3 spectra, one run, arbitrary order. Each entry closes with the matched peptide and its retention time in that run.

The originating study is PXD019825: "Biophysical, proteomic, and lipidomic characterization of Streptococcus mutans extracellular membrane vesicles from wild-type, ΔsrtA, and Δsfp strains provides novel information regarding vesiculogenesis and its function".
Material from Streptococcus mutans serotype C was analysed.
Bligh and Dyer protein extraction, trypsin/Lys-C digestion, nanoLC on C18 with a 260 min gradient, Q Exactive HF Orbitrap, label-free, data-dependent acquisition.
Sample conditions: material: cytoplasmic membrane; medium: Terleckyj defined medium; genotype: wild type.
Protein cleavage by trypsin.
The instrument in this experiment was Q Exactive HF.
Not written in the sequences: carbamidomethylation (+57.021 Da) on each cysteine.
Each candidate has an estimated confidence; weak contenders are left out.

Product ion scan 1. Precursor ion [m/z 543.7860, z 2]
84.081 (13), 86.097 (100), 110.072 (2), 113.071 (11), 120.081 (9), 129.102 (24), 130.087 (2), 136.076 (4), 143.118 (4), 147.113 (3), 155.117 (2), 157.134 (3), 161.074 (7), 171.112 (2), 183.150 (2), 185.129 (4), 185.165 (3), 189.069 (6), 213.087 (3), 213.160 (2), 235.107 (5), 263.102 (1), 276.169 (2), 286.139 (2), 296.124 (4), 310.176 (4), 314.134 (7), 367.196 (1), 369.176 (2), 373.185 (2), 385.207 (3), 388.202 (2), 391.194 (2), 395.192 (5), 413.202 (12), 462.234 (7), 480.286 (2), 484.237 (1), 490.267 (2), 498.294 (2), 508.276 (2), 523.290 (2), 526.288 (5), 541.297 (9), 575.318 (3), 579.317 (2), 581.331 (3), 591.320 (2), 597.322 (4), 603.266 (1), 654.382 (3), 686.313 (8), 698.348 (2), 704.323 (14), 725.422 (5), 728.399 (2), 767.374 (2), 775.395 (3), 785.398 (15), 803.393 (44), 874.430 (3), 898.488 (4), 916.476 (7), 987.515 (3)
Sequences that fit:
1) GMLGFTGIYK, 0.99
Fragment assignments:
84.081	imm(K-17)
86.097	imm(L/I)
120.081	imm(F)
129.102	y1-18
130.087	y1-17
136.076	imm(Y)
147.113	y1
161.074	a2
189.069	b2
310.176	y2
480.286	y4
581.331	y5
728.399	y6
Recorded at 74.9 min

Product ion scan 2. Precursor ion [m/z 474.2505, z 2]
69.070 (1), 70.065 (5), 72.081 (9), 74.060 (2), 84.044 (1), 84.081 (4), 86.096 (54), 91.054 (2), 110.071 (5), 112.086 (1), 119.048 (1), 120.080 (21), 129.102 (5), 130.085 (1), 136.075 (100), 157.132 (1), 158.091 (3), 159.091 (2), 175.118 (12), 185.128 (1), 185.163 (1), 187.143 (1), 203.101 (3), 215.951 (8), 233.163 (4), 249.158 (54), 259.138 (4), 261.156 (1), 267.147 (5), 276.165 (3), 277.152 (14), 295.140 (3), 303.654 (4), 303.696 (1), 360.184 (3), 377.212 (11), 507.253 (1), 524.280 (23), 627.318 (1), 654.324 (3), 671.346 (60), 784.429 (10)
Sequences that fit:
1) YLFFTTR, 0.90
Fragment assignments:
74.060	imm(T)
86.096	imm(L/I)
112.086	imm(R-17)
120.080	imm(F)
136.075	imm(Y)
158.091	y1-17
175.118	y1
203.101	int TT
233.163	int LF-28
249.158	a2
259.138	y2-17
261.156	int LF
267.147	int FF-28
276.165	y2
277.152	b2
295.140	int FF
360.184	y3-17
377.212	y3
507.253	y4-17
524.280	y4
654.324	b5-18
671.346	y5
784.429	y6
Recorded at 69.4 min

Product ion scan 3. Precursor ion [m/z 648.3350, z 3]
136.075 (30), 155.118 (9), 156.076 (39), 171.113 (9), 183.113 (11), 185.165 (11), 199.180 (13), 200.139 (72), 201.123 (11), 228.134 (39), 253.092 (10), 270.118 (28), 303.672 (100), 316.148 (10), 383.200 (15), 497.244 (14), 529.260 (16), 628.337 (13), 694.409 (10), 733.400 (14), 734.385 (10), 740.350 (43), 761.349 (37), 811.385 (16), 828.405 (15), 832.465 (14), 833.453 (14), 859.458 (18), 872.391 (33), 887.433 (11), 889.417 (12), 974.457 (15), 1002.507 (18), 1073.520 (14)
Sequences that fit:
1) NLETAVEAIIQTYNLNH, 0.99
Fragment assignments:
136.075	imm(Y)
156.076	y1
171.113	int AV
200.139	a2
228.134	b2
253.092	y2-17
270.118	y2
383.200	y3
497.244	y4
529.260	b5
628.337	b6
734.385	y13-18^2
740.350	b7-17
761.349	y6
811.385	b8-17
828.405	b8
872.391	y7-17
889.417	y7
1002.507	y8
Recorded at 139.6 min